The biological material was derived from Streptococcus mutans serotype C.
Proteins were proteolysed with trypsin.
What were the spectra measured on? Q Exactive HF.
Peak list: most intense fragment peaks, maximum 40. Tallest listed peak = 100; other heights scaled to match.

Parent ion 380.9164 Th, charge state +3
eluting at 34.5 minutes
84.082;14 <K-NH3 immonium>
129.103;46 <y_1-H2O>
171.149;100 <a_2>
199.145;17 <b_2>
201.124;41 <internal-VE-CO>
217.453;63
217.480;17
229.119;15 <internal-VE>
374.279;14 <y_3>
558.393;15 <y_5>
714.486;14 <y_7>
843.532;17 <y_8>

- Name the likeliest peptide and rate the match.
  #1 VVVEGVAIVKK: 99%

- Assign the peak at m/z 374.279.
  For m/z 374.279, the assignment is y_3: the last 3 residues (VKK), charge 1+.

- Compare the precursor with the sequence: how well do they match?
  The mass error is -0.4 ppm, as the calculated m/z is 380.9165.

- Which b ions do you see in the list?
  b2.